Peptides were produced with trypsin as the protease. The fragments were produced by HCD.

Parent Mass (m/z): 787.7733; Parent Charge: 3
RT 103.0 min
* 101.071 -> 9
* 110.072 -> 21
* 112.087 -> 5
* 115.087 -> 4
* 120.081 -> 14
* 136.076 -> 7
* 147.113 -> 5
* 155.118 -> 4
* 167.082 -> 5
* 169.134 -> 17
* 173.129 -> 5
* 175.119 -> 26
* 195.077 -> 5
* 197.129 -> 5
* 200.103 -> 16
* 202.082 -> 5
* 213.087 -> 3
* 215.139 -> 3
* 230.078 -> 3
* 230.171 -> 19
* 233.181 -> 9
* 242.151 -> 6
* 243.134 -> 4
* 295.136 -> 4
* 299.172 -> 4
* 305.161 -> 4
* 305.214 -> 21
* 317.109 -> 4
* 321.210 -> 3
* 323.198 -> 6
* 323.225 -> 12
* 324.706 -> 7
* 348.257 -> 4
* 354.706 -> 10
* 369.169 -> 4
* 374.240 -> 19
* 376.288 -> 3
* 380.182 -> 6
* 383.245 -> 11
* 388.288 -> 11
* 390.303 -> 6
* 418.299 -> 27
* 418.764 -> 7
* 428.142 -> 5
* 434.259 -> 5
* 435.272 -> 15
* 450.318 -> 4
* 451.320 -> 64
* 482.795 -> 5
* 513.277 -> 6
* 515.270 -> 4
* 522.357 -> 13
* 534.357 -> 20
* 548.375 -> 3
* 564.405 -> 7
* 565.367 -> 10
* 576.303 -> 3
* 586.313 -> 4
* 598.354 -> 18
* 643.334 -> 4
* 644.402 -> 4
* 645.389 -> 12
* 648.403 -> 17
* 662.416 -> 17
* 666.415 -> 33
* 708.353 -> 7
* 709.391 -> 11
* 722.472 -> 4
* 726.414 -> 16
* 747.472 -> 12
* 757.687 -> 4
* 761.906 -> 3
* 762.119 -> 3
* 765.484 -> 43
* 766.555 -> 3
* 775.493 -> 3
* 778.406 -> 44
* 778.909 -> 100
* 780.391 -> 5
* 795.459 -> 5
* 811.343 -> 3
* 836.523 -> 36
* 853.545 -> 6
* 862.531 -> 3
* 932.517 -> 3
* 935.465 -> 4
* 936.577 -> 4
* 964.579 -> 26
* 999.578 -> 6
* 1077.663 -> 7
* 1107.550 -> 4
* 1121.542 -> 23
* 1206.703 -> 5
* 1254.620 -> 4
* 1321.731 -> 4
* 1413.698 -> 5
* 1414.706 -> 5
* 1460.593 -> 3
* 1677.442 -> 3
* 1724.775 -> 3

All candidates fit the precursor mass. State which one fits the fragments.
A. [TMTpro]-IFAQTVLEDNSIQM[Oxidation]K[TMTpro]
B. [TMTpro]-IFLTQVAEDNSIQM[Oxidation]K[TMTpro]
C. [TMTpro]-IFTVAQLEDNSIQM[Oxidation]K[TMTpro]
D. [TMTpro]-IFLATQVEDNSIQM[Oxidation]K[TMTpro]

Candidate C: [TMTpro]-IFTVAQLEDNSIQM[Oxidation]K[TMTpro].

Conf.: near certain
Fragment assignments: 101.071 = imm. Q, 120.081 = imm. F, 299.172 = internal VAQ, 305.214 = intact tag, 317.109 = internal DNS, 390.303 = a1, 418.299 = b1, 451.320 = y1, 534.357 = y2-CH4SO, 565.367 = b2, 598.354 = y2, 648.403 = b3-H2O, 662.416 = y3-CH4SO, 666.415 = b3, 709.391 = y3-NH3, 726.414 = y3, 747.472 = b4-H2O, 765.484 = b4, 836.523 = b5, 862.531 = y5-CH4SO, 964.579 = b6, 1077.663 = b7, 1206.703 = b8, 1321.731 = b9